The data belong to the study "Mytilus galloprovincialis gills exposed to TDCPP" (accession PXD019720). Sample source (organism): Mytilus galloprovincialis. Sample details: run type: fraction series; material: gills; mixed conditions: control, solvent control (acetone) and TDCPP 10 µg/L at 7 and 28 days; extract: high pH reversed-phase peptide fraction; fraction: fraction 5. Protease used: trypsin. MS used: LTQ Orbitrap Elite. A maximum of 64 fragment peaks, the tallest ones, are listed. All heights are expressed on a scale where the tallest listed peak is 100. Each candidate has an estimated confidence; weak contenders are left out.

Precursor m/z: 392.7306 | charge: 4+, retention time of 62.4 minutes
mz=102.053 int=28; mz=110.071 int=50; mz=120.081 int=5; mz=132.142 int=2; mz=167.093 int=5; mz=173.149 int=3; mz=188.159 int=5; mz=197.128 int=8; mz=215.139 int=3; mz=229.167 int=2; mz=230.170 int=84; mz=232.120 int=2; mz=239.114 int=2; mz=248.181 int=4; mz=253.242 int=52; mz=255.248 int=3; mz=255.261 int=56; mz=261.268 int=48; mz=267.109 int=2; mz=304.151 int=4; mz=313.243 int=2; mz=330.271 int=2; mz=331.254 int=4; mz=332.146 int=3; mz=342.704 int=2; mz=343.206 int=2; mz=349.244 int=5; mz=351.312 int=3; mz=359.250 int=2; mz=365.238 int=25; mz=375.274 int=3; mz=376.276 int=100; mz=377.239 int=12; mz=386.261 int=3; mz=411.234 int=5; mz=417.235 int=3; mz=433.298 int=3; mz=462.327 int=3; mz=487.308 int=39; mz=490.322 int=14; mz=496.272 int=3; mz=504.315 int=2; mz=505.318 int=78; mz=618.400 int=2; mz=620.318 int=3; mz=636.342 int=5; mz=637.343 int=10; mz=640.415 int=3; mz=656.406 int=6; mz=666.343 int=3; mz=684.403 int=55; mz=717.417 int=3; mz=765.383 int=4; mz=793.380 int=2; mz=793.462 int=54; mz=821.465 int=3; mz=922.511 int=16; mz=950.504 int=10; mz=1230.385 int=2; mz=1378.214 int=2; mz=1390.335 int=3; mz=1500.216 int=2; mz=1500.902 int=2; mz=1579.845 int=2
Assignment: [+229.1629]-FIH[+57.0215]HEIEK[+229.1629], 90%
Modifications: a TMT 6/10/11-plex tag on the N-terminus, carbamidomethylation on H3 and a TMT 6/10/11-plex tag on K8; Formula: C67[13C]8H116N16[15N]2O18; Mass error: +0.6 ppm; Matched intensity: 63%; Bonds covered: 7 of 7; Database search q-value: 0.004; Precursor neutral mass: 1566.893 Da
What each peak is:
mz=102.053 int=28 = ?; mz=110.071 int=50 = immonium H; mz=120.081 int=5 = immonium F; mz=132.142 int=2 = ?; mz=167.093 int=5 = ?; mz=173.149 int=3 = ?; mz=188.159 int=5 = ?; mz=197.128 int=8 = ?; mz=215.139 int=3 = ?; mz=229.167 int=2 = ?; mz=230.170 int=84 = intact tag; mz=232.120 int=2 = ?; mz=239.114 int=2 = HE-28 internal; mz=248.181 int=4 = ?; mz=253.242 int=52 = ?; mz=255.248 int=3 = ?; mz=255.261 int=56 = ?; mz=261.268 int=48 = ?; mz=267.109 int=2 = HE internal; mz=304.151 int=4 = H[+57.0215]H-28 internal; mz=313.243 int=2 = ?; mz=330.271 int=2 = ?; mz=331.254 int=4 = ?; mz=332.146 int=3 = H[+57.0215]H internal; mz=342.704 int=2 = b3(2+); mz=343.206 int=2 = ?; mz=349.244 int=5 = a1; mz=351.312 int=3 = ?; mz=359.250 int=2 = y1-17; mz=365.238 int=25 = ?; mz=375.274 int=3 = ?; mz=376.276 int=100 = y1; mz=377.239 int=12 = b1; mz=386.261 int=3 = ?; mz=411.234 int=5 = b4(2+); mz=417.235 int=3 = ?; mz=433.298 int=3 = ?; mz=462.327 int=3 = a2; mz=487.308 int=39 = y2-18; mz=490.322 int=14 = b2; mz=496.272 int=3 = ?; mz=504.315 int=2 = ?; mz=505.318 int=78 = y2; mz=618.400 int=2 = y3; mz=620.318 int=3 = ?; mz=636.342 int=5 = ?; mz=637.343 int=10 = ?; mz=640.415 int=3 = ?; mz=656.406 int=6 = a3; mz=666.343 int=3 = ?; mz=684.403 int=55 = b3; mz=717.417 int=3 = ?; mz=765.383 int=4 = ?; mz=793.380 int=2 = ?; mz=793.462 int=54 = a4; mz=821.465 int=3 = b4; mz=922.511 int=16 = a5; mz=950.504 int=10 = b5; mz=1230.385 int=2 = ?; mz=1378.214 int=2 = ?; mz=1390.335 int=3 = ?; mz=1500.216 int=2 = ?; mz=1500.902 int=2 = ?; mz=1579.845 int=2 = ?